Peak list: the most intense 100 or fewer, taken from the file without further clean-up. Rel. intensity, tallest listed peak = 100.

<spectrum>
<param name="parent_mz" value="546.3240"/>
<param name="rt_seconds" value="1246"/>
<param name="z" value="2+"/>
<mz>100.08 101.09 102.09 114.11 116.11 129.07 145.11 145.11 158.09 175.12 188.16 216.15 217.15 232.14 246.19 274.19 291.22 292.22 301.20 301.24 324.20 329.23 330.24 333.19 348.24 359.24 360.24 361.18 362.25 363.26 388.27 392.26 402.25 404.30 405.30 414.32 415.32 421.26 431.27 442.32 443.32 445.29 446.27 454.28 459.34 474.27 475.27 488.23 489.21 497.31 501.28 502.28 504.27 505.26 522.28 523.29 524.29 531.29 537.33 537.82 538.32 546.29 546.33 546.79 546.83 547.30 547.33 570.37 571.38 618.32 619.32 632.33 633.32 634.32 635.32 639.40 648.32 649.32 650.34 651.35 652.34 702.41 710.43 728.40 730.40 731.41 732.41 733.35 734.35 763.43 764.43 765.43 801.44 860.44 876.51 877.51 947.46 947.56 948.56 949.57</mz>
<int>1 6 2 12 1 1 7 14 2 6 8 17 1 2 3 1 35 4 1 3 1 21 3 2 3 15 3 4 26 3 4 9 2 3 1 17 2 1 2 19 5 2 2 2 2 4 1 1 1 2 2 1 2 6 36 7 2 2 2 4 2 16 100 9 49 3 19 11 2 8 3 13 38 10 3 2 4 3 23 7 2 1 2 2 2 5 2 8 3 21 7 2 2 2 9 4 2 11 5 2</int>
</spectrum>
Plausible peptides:
1) (itraq4)-ALIQC(cam)AK(itraq4): 0.99
Modifications: an iTRAQ 4-plex tag on the N-terminus, carbamidomethylation on C5 and an iTRAQ 4-plex tag on K7
Formula: C42[13C]6H86N12[15N]2O12S
Calculated monoisotopic mass: 1090.6412 Da
Precursor error: -7.1 ppm
Cleavages seen: 6 of 6
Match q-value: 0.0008
Protein: Vinculin (VCL, P18206)
Location: 1014-1020
Species: Homo sapiens
Order not fixed by the main ion series: none
Ions assigned:
p(2+) 546.33
p(2+) isotope 546.83
y4-17 633.32
y3 522.28
y1 291.22
y2 362.25
y4 650.34
y5 763.43
b2 329.23
b3 442.32
p(2+) 2nd isotope 547.33
a3 414.32
b1 216.15
y4-18 632.33
reporter 114.11
b4 570.37
y4-17 isotope 634.32
y6 876.51
y5 isotope 764.43
y4 isotope 651.35
y3 isotope 523.29
y3-17 505.26
b3 isotope 443.32
p-17(2+) 537.82
y6 isotope 877.51
y1 isotope 292.22
a2 301.24
y2 isotope 363.26
y4-17 2nd isotope 635.32
b2 isotope 330.24
b4 isotope 571.38
b5 730.40
y5 2nd isotope 765.43
y3 2nd isotope 524.29
a3 isotope 415.32
y3-18 504.27
p-17(2+) isotope 538.32
p-18(2+) 537.33
y4 2nd isotope 652.34
b6 801.44
reporter 116.11
a5 702.41
b1 isotope 217.15
y1-17 274.19

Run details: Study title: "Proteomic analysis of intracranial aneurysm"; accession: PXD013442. The sample comes from Homo sapiens. Experimental condition: material: brain vessel tissue; groups in itraq mix: control and three intracranial aneurysm subgroups (pooled). Digestion protease: trypsin. Run on LTQ Orbitrap, fragmented with HCD.